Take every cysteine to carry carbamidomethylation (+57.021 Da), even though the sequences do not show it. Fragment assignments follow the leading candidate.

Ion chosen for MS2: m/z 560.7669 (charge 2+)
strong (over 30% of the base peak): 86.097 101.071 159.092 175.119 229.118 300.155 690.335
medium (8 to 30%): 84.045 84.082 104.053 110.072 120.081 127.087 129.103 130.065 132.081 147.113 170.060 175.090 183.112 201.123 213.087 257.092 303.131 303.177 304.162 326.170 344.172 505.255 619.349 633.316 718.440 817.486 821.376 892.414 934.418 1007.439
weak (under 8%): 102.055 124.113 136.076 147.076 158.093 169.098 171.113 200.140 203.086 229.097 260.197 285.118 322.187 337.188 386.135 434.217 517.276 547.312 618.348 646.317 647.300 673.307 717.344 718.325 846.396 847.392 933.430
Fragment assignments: 86.097 (imm L/I), 690.335 (y6), 229.118 (b2), 101.071 (imm Q), 175.119 (y1), 300.155 (b3), 892.414 (y8), 1007.439 (y9), 201.123 (a2), 821.376 (y7), 84.045 (imm Q-NH3), 505.255 (y4), 104.053 (imm M), 175.090 (internal AM-CO), 633.316 (y5), 434.217 (y3), 158.093 (y1-NH3), 673.307 (y6-NH3), 203.086 (internal AM)
Putative IDs:
  IDAMGQACVR | 99%
PTMs: only the fixed ones
Formula: C44H77N15O15S2
Precursor error: +2.5 ppm
Bond coverage: 8 of 9
From protein: DNA repair protein (MXAN_3572, Q1D6G1)
Location: 304-313
Measured neutral mass: 1119.519 Da

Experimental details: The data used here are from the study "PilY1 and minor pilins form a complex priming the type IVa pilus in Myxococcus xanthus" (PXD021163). The sample analysed here came from Myxococcus xanthus DK 1622. Sample conditions: strain: DK1622 derivative. Enzyme used for proteolysis: trypsin. These spectra were measured on Q Exactive.